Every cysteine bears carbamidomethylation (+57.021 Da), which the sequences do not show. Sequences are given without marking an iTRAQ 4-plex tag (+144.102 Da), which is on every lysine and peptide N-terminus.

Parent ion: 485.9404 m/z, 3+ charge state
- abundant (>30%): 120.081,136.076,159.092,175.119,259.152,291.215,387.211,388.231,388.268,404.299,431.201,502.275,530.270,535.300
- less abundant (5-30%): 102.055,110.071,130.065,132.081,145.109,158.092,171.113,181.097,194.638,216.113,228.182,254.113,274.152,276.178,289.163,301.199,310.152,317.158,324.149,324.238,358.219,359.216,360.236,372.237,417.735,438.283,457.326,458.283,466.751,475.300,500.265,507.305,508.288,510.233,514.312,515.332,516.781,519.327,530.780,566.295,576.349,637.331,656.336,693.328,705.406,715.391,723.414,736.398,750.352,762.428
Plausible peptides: {"GSVFPTFTSPK": "confident"}
Modifications: only the fixed ones | Chemical formula: C63[13C]6H106N14[15N]2O18 | Theoretical neutral mass: 1454.8013 Da | Matched intensity: 37% | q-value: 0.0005 | Protein match: Sperm-associated microtubule inner protein 4 (Spmip4, Q9D5Y0) | Protein positions: 157-167 | Taxon: Mus musculus | Observed mass: 1454.799 Da | Residues whose order the peaks leave open: G1-S2, P5-T6
Matched peaks: 291.215 [y1], 388.268 [y2], 194.638 [y2²⁺], 475.300 [y3], 576.349 [y4], 723.414 [y5], 289.163 [b2], 388.231 [b3], 535.300 [b4], 705.406 [y5-H2O], 715.391 [b6-H2O], 360.236 [a3], 507.305 [a4], 120.081 [Imm-F], 145.109 [intact tag]

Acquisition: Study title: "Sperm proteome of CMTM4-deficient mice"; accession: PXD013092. The sample originates from Mus musculus. Cmtm4 knockout mice made by CRISPR-Cas9 show male infertility. Sperm proteins from pooled knockout and wild-type mice were compared by iTRAQ-labelled quantitative proteomics. The sample: material: sperm; itraq mix: Cmtm4 knockout and wild type. Proteolysis: trypsin. Instrument used: Q Exactive.